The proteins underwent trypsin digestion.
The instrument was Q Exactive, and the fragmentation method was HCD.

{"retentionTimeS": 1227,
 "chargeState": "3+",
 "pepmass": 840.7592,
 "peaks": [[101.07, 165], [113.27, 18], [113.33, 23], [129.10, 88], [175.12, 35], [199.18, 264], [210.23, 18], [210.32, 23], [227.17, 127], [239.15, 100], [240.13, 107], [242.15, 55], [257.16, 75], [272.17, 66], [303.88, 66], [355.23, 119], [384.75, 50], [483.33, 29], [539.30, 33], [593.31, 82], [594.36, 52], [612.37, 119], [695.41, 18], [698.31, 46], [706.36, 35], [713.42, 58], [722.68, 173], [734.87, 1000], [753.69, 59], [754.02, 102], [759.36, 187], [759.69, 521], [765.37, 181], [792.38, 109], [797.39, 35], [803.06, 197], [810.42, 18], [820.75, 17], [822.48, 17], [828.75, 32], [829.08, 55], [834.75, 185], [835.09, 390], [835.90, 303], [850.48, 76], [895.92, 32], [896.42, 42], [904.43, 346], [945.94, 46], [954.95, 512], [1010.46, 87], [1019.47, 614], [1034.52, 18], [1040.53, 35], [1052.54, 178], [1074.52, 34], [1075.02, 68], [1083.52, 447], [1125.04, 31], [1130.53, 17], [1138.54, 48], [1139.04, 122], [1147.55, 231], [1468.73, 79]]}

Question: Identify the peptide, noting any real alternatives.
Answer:
  LLQKETHSDGPEQC(+57.02)ELVQRPR - 0.99

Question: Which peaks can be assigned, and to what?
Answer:
m/z 175.12: y1 +R
m/z 272.17: y2 +P
m/z 384.75: y6²⁺
m/z 593.31: y9²⁺ +QC(+57.02)E
m/z 706.36: y11²⁺ +PE
m/z 1468.73: y12 +G
m/z 734.87: y12²⁺
m/z 792.38: y13²⁺ +D
m/z 835.90: y14²⁺ +S
m/z 904.43: y15²⁺ +H
m/z 954.95: y16²⁺ +T
m/z 1019.47: y17²⁺ +E
m/z 1083.52: y18²⁺ +K
m/z 722.68: y18³⁺
m/z 1147.55: y19²⁺ +Q
m/z 765.37: y19³⁺
m/z 803.06: y20³⁺ +L
m/z 227.17: b2 +LL
m/z 355.23: b3 +Q
m/z 483.33: b4 +K
m/z 612.37: b5 +E
m/z 713.42: b6 +T
m/z 850.48: b7 +H
m/z 1052.54: b9 +SD
m/z 1125.04: b19²⁺
m/z 539.30: y4-NH3
m/z 1040.53: y8-NH3
m/z 895.92: y15-NH3²⁺
m/z 945.94: y16-H2O²⁺
m/z 1010.46: y17-H2O²⁺
m/z 1074.52: y18-H2O²⁺
m/z 1138.54: y19-H2O²⁺
m/z 1139.04: y19-NH3²⁺
m/z 594.36: b5-H2O
m/z 695.41: b6-H2O
m/z 1034.52: b9-H2O
m/z 199.18: a2
m/z 822.48: a7
m/z 834.75: p-H2O³⁺
m/z 835.09: p-NH3³⁺
m/z 242.15: internal-LQ
m/z 257.16: internal-QK
m/z 101.07: imm. Q
m/z 896.42: y15-NH3²⁺+i
m/z 1075.02: y18-H2O²⁺+i